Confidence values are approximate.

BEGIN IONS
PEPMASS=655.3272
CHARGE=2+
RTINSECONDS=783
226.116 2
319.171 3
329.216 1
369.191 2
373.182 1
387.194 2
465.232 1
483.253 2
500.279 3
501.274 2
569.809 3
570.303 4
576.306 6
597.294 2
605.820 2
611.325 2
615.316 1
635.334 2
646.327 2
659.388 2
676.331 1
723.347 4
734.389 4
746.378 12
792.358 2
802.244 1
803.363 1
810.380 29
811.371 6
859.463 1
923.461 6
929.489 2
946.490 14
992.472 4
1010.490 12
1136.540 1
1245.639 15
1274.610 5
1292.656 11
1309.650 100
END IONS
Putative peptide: GNKSISM(+15.99)SVAGSR
P(correct): 99%
PTMs: oxidation on M7
Matched intensity: 76%
Backbone bonds with an ion: 7 of 12
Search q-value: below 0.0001
Protein match: Keratin, type II cytoskeletal 4 (KRT4, P19013)
Residues: 57-69
Organism: Homo sapiens
Residues the ladder does not order: G1-N2, S8-A10, G11-R13
Assigned peaks:
- 319.171: y3
- 576.306: y6
- 723.347: y7
- 810.380: y8
- 923.461: y9
- 1010.490: y10
- 569.809: y11^2+
- 387.194: b4
- 500.279: b5
- 373.182: y4-17
- 746.378: y8-64
- 792.358: y8-18
- 859.463: y9-64
- 946.490: y10-64
- 992.472: y10-18
- 369.191: b4-18
- 483.253: b5-17
- 803.363: b8-18
- 646.327: precursor-18^2+
- 1309.650: precursor
- 329.216: int KSI

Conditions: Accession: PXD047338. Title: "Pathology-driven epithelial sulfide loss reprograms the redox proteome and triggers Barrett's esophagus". This sample is of Homo sapiens origin. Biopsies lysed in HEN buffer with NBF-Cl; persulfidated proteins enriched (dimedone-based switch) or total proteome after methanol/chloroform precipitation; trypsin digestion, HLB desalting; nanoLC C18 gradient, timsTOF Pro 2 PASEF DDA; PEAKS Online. The sample: material: esophageal biopsy. Protease: trypsin. Source instrument: timsTOF Pro 2.